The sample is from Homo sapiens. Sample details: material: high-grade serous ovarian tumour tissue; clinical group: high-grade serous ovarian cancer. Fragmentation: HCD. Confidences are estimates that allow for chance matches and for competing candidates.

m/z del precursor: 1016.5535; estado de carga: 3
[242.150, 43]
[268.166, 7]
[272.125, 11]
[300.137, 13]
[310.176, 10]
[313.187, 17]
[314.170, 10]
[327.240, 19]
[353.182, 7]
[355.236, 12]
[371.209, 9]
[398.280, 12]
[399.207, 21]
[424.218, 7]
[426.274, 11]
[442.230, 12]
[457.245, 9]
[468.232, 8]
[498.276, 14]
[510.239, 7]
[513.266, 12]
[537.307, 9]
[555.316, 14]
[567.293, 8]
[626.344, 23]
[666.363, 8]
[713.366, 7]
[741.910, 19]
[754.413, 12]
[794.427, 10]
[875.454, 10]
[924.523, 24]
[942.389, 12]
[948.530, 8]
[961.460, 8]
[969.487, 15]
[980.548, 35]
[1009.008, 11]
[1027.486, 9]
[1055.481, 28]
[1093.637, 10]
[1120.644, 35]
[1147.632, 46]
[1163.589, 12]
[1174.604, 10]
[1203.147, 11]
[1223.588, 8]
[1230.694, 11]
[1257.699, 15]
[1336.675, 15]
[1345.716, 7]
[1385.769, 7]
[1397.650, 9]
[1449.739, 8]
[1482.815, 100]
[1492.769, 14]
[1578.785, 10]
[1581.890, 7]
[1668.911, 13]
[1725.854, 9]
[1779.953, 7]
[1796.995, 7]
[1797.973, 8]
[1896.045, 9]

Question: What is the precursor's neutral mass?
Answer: The expression (m/z − 1.00728) × 3 evaluates to 3046.639 Da.

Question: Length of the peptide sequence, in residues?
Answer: It has 30 residues.

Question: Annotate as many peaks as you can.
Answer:
924.523: y8
1120.644: y10
1257.699: y11
1385.769: y13
1482.815: y14
741.910: y14^2
1581.890: y15
1668.911: y16
1796.995: y17
1896.045: y18
948.530: y18^2
1147.632: y22^2
242.150: b3
355.236: b4
426.274: b5
555.316: b6
626.344: b7
754.413: b8
1779.953: y17-17
1203.147: y23-17^2
537.307: b6-18
1449.739: b15-17
327.240: a4
398.280: a5
272.125: int(AEA)
300.137: int(PMA)
314.170: int(LAE)
399.207: int(PMAV)
498.276: int(PMAVV)

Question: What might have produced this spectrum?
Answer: ALGLAEAQPMAVVQSVPGAHPVPVYAFSIK
ID confidence: high

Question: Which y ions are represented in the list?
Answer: y8, y10, y11, y13, y14, y15, y16, y17, y18 and y22.

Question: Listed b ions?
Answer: b3, b4, b5, b6, b7 and b8.

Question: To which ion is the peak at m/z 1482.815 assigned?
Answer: That peak, m/z 1482.815, is y14: the last 14 residues (PGAHPVPVYAFSIK), charge 1+.

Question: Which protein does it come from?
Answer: Protein PML (PML, P29590), residues 431 to 460.